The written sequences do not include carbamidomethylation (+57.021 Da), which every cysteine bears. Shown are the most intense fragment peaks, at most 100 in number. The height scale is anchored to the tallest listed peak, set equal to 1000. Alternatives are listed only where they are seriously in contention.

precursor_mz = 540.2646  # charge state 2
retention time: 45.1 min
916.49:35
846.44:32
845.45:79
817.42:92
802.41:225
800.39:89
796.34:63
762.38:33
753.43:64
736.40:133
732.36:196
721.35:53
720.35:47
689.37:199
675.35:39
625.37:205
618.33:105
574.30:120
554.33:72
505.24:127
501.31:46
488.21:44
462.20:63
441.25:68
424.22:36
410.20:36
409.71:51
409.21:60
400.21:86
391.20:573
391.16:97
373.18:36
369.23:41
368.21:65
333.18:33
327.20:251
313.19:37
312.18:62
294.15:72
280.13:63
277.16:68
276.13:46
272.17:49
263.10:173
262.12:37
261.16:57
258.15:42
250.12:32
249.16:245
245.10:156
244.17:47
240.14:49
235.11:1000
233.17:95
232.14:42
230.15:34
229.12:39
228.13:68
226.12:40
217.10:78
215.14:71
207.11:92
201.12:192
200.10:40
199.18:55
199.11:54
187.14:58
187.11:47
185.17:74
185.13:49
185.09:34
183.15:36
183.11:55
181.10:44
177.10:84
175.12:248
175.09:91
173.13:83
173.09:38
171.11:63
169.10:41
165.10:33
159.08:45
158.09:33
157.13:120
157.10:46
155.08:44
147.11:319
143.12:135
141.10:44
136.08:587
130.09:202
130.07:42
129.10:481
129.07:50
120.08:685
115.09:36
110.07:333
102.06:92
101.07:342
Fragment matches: imm. Q at 101.07 | imm. F at 120.08 | y(1)-H2O at 129.10 | y(1)-NH3 at 130.09 | y(1) at 147.11 | y(2)-CH4SO at 230.15 | a(2) at 235.11 | b(2)-H2O at 245.10 | b(2) at 263.10 | y(2) at 294.15 | internal QAL at 313.19 | y(3)-CH4SO at 327.20 | b(3) at 391.16 | y(3) at 391.20 | y(7)²⁺ at 409.21 | y(4)-CH4SO at 441.25 | b(4) at 462.20 | y(4)-NH3 at 488.21 | y(4) at 505.24 | y(5)-CH4SO at 554.33 | y(5) at 618.33 | y(6)-CH4SO at 625.37 | y(6) at 689.37 | y(7)-CH4SO at 753.43 | y(7)-NH3 at 800.39 | y(7) at 817.42
Matches:
1) DFQALNPM(+15.99)K	secure, 99%
Monoisotopic mass: 1078.5117 Da; Mass error: +2.7 ppm; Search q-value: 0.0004; Neutral mass: 1078.515 Da; Order taken from the database: D1-F2

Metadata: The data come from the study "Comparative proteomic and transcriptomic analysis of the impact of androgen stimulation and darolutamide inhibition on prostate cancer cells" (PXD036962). The biological material was derived from Homo sapiens. Sample details: strain: VCaP; material: prostate cancer cell line. The protease used was trypsin. Spectra were recorded on Q Exactive Plus using HCD fragmentation.